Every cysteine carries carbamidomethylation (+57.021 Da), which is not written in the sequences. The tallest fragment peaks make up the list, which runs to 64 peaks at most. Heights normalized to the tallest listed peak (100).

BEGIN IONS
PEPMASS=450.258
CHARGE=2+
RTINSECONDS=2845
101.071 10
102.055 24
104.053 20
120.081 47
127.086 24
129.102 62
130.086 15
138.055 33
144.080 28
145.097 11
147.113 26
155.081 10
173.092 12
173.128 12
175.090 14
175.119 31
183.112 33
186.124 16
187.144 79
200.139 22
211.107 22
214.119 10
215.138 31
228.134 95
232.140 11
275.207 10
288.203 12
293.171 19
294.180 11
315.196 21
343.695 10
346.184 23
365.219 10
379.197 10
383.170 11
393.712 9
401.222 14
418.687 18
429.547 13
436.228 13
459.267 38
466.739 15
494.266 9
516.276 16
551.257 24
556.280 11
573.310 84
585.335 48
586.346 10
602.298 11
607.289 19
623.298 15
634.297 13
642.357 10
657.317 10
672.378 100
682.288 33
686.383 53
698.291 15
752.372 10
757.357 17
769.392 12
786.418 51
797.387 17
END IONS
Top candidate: LNVNLNGR
How sure: near certain, 99%
Other possibilities: none close
Mods: none | Formula: C37H66N14O12 | Explained intensity: 33% | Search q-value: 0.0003
Matched peaks: y1 175.119 | a2 200.139 | b2-NH3 211.107 | b2 228.134 | y2 232.140 | y3 346.184 | y7²⁺ 393.712 | y4 459.267 | y5-NH3 556.280 | y5 573.310 | y6 672.378 | y7-NH3 769.392 | y7 786.418

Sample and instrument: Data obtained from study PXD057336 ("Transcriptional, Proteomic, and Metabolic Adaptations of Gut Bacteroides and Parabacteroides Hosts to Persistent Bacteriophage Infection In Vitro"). Cleaved with trypsin. Mass spectrometer: Orbitrap Exploris 480. Fragmentation method: HCD.